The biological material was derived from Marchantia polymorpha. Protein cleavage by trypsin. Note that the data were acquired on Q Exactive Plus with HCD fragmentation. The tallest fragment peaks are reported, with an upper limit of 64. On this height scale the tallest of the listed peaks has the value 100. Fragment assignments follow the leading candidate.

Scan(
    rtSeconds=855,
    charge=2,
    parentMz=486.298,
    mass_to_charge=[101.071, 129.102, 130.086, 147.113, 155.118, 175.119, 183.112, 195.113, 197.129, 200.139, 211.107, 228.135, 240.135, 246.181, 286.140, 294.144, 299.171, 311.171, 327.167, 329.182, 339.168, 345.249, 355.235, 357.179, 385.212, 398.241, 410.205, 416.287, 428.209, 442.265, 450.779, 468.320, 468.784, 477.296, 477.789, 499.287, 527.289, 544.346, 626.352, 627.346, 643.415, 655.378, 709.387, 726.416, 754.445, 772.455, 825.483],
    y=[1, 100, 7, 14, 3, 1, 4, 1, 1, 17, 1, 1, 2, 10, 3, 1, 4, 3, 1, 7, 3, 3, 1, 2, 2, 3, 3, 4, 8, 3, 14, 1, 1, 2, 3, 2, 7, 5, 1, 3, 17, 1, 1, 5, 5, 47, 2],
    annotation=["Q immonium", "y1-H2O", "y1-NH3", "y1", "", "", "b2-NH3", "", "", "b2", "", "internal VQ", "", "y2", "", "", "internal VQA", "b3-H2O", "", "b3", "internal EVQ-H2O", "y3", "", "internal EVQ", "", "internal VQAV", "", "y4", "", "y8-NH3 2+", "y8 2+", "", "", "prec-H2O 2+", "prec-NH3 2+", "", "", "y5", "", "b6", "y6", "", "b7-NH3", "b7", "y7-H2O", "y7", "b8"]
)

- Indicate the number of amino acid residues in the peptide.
  A total of 9 residues.

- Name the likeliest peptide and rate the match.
  1. AKEVQAVVK | 0.99

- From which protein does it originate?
  Uncharacterized protein (AXG93_4486s1060, A0A176WBD5), residues 296 to 304.

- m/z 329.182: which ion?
  m/z 329.182 is labelled b3, which refers to the first 3 residues (AKE), charge 1+.